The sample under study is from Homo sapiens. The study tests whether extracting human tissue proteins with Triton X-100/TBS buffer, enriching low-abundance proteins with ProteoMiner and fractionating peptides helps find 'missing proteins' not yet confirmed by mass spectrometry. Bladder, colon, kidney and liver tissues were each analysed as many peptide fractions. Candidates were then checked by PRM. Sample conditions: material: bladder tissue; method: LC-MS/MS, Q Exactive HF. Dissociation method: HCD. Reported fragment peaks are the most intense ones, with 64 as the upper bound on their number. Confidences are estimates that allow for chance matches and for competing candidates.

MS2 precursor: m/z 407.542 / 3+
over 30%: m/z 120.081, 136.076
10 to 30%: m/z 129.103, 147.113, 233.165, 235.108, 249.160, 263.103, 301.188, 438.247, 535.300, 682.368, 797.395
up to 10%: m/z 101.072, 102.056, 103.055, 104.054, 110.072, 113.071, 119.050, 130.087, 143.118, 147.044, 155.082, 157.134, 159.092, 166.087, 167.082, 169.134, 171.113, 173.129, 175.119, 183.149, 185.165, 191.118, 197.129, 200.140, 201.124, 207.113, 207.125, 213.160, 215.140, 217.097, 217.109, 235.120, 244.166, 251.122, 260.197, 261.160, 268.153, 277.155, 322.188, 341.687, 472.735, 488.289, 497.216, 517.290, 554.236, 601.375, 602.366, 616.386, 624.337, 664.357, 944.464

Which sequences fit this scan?
YLFDFPHGPK - 99%

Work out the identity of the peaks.
ion	m/z
H immonium	110.072
F immonium	120.081
y(1)-H2O	129.103
y(1)-NH3	130.087
Y immonium	136.076
y(1)	147.113
int(GP)	155.082
int(PH-CO)	207.125
int(LF-CO)	233.165
int(FD-CO)	235.108
int(PH)	235.120
y(2)	244.166
a(2)	249.160
int(LF)	261.160
int(FD)	263.103
y(5)²⁺	268.153
b(2)	277.155
y(3)	301.188
y(6)²⁺	341.687
y(4)	438.247
y(8)²⁺	472.735
int(DFPH)	497.216
y(5)	535.300
y(6)	682.368
y(7)	797.395
y(8)	944.464

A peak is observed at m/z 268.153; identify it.
m/z 268.153 = y(5)²⁺; the last 5 residues (PHGPK), charge 2+.

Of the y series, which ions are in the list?
y1, y2, y3, y4, y5, y6, y7 and y8.

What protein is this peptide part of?
Cytosolic purine 5'-nucleotidase (NT5C2, P49902), residues 262 to 271.